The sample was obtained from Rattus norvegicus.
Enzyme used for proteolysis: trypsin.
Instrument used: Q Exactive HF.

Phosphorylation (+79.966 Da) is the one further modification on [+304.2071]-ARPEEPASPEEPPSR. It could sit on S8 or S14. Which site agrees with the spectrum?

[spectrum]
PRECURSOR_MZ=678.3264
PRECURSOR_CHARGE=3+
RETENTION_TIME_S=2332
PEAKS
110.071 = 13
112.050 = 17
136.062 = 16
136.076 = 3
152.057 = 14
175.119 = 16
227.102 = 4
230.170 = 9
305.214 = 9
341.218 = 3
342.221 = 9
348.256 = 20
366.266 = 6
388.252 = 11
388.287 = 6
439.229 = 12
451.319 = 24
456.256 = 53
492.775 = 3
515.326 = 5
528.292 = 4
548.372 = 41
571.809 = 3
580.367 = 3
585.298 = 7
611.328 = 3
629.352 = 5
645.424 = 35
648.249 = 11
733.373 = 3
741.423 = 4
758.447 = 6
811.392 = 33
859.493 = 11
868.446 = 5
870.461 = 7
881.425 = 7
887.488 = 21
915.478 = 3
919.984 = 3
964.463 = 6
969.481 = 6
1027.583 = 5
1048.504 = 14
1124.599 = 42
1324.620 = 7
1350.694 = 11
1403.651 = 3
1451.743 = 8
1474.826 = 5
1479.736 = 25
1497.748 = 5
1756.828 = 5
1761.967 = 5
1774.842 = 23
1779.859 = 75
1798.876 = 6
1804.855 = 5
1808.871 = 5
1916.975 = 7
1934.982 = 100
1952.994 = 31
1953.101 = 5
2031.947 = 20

Localization to S8 is in line with y4 at 456.256, y5 at 585.298 and y7 at 811.392; localization to S14 is not. [+304.2071]-ARPEEPAS[+79.9663]PEEPPSR, modified at S8.

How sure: 0.99
Matched peaks: y1 (175.119), y4 (456.256), y5 (585.298), y7 (811.392), b4 (758.447), b5 (887.488), b6^2 (492.775), b7^2 (528.292), y4-17 (439.229), y10-98 (1048.504), y13-98 (1403.651), b2-17 (515.326), b4-17 (741.423), b5-17 (870.461), b8-98 (1124.599), b9-98^2 (611.328), b10-98 (1350.694), b11-98 (1479.736), a1 (348.256), a5 (859.493), tag ion (305.214)